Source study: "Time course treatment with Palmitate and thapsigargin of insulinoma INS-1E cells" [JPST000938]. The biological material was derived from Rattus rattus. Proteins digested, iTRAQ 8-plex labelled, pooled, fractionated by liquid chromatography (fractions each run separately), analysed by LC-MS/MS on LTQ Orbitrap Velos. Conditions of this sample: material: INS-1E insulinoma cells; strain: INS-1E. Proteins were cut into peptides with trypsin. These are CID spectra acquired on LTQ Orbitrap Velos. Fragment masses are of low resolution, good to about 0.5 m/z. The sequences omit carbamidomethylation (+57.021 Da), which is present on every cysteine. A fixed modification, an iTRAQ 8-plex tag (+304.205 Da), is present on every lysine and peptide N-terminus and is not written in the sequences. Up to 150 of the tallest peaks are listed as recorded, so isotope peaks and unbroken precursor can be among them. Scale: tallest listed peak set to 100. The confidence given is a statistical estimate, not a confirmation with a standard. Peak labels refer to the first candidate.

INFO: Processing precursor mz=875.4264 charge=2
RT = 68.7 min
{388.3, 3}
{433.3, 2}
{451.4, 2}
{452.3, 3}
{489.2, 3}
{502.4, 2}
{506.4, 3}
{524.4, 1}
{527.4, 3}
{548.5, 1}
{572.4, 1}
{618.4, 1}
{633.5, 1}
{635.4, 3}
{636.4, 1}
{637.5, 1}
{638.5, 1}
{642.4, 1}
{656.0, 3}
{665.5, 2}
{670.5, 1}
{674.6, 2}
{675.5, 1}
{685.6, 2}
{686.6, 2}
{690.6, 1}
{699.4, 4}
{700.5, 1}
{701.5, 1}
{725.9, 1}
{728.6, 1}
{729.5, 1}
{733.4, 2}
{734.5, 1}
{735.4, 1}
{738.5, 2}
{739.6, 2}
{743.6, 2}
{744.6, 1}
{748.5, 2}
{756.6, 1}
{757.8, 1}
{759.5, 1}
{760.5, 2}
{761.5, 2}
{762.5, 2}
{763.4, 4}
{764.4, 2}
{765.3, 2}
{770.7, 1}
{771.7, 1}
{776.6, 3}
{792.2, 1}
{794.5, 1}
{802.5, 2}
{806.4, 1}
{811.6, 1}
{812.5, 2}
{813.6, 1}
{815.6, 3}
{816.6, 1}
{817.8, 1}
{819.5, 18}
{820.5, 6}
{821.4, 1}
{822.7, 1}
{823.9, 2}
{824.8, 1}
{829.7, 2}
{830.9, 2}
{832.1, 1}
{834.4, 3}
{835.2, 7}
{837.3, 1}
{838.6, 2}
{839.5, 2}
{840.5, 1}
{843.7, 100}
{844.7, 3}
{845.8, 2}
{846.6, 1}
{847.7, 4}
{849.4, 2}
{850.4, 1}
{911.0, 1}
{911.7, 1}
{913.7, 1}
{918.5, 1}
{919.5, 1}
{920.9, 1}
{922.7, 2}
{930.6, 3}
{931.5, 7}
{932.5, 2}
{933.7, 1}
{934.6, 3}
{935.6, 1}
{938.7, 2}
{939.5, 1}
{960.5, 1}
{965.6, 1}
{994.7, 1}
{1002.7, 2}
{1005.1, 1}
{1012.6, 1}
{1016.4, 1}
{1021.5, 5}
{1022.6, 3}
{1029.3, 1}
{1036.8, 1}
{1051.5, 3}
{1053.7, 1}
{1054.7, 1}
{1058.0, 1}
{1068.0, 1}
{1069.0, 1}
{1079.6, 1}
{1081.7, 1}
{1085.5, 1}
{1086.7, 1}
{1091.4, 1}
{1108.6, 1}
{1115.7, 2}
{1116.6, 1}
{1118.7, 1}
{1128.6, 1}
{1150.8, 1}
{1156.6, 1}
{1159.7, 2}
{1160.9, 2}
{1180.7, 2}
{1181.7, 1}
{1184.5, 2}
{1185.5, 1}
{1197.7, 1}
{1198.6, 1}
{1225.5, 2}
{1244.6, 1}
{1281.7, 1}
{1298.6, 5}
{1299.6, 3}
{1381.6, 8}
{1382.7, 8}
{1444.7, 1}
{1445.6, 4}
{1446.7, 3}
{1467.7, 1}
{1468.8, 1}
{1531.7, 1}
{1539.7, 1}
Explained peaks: 506.4 is y3, 635.4 is y4, 748.5 is y5, 819.5 is y6, 934.6 is y7, 1021.5 is y8, 1184.5 is y9, 1298.6 is y10, 452.3 is b1, 931.5 is b5, 1002.7 is b6, 489.2 is y3-NH3, 1445.6 is b9-NH3, 636.4 is y4 M+1, 820.5 is y6 M+1, 932.5 is b5 M+1, 935.6 is y7 M+1, 1022.6 is y8 M+1, 1185.5 is y9 M+1, 1299.6 is y10 M+1, 1446.7 is b9-NH3 M+1
Proposed sequence: M(ox)NYSDAIEW(diox)LR
Confidence: 0.90
Alternative assignments: none
Mods: oxidation on M1 and dioxidation on W9
Theoretical neutral mass: 1748.8346 Da
Matched intensity: 21%
Bonds covered: 8 of 10
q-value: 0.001
Neutral mass: 1748.838 Da
Residues the ladder does not order: W9-R11